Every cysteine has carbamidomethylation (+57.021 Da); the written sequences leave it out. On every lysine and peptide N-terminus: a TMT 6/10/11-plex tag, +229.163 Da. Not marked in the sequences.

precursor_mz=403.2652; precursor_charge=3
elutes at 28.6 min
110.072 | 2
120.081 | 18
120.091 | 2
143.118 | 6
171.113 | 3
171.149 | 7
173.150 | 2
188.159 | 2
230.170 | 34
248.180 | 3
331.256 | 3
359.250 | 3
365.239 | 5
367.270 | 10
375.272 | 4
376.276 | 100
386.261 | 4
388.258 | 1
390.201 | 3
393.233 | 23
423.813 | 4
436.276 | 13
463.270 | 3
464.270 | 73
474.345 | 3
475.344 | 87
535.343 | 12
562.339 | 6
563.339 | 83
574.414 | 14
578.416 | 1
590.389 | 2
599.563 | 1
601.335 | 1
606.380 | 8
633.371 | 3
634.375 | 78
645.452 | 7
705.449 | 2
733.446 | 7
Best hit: YAVAVVK
Certainty: very high
Other possibilities: none
Modifications: only the fixed ones
Precursor mass error: -0.3 ppm
Explained intensity: 87%
Cleavages seen: 6 of 6
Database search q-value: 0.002
Measured neutral mass: 1206.774 Da
Specificity: one end was not made by the enzyme
Residues whose order the peaks leave open: none
Labelled peaks: 376.276 (y1) | 475.344 (y2) | 574.414 (y3) | 645.452 (y4) | 393.233 (b1) | 464.270 (b2) | 563.339 (b3) | 634.375 (b4) | 733.446 (b5) | 359.250 (y1-NH3) | 365.239 (a1) | 436.276 (a2) | 535.343 (a3) | 606.380 (a4) | 705.449 (a5) | 143.118 (int. AV-CO) | 171.113 (int. AV) | 230.170 (intact tag)

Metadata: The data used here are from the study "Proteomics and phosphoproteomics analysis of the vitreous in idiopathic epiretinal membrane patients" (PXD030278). The material is from Homo sapiens. Recorded for this sample: material: vitreous humor. Proteins were proteolysed with trypsin. How were the spectra acquired? On Orbitrap Exploris 480, using HCD.